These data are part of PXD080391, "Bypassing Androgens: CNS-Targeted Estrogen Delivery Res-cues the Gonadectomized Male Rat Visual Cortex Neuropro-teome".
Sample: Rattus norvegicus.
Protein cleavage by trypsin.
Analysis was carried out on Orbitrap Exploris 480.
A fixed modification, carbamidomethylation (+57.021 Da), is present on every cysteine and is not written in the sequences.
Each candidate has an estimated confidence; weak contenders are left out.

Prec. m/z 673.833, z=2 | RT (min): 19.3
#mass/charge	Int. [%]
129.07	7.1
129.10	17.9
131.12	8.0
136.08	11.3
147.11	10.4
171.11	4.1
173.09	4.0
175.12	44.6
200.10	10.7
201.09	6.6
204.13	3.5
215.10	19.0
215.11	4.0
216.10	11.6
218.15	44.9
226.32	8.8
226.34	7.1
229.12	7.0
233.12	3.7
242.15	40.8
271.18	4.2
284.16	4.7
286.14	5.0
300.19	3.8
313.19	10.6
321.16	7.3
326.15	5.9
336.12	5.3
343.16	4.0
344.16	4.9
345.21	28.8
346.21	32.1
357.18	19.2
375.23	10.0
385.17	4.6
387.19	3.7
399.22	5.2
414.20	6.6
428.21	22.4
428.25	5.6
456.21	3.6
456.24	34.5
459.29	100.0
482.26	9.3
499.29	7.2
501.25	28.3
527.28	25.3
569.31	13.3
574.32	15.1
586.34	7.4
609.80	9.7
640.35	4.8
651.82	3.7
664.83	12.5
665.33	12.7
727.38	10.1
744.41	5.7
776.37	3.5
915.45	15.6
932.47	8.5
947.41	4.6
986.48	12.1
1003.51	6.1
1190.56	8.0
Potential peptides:
- GASQAGMSAPGTRR - high
Molecular formula: C52H91N21O19S
Calculated mass: 1345.6521 Da
Explained intensity: 23%
Cleavages seen: 7 of 13
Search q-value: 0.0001
Order not fixed by the main ion series: G1-A2, G6-M7, S8-A9, P10-R13
Interpreted peaks: 129.07: b2; 175.12: y1; 216.10: b3; 326.15: b4-H2O; 344.16: b4; 569.31: y5-NH3; 586.34: y5; 609.80: y12²⁺; 640.35: y6-NH3; 664.83: precursor-H2O²⁺; 665.33: precursor-H2O²⁺ 13C; 727.38: y7-NH3; 744.41: y7; 915.45: y9-NH3; 932.47: y9; 986.48: y10-NH3; 1003.51: y10